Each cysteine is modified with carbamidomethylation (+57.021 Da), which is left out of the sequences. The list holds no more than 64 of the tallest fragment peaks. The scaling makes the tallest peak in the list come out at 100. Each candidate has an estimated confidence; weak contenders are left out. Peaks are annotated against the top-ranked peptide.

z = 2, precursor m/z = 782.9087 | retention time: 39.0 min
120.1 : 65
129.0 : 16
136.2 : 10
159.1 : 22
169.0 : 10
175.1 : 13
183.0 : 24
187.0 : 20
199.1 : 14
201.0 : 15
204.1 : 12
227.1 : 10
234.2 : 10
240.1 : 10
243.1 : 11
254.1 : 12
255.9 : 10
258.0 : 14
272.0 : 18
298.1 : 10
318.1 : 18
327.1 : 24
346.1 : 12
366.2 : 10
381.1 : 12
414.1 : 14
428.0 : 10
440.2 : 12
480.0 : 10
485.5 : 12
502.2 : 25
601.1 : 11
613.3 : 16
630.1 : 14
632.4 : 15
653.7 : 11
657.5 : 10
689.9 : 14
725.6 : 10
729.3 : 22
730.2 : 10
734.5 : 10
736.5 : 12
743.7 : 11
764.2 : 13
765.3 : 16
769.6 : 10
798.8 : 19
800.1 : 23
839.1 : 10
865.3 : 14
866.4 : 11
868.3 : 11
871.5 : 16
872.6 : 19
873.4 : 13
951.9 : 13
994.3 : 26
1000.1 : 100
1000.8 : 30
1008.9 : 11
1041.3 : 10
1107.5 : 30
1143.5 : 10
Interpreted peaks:
- imm(F), 120.1
- y1-H2O, 129.0
- b2-H2O, 169.0
- b2, 187.0
- b3-H2O, 240.1
- b3, 258.0
- b4-H2O, 327.1
- b5-H2O, 440.2
- y4, 502.2
- y12++, 689.9
- y6, 764.2
- y7, 865.3
- y8, 994.3
- y9, 1107.5
What it could be:
* DAASILETFDLLEK - high, 99%
Elemental formula: C70H113N15O25
Backbone bonds with an ion: 7 of 13
Protein's organism: Drosophila melanogaster
Precursor neutral mass: 1563.803 Da

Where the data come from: Organisms in this study: Drosophila melanogaster and Homo sapiens. Proteolysis was carried out with trypsin. Instrument | Orbitrap Fusion. Fragment m/z values are accurate only to about 0.5.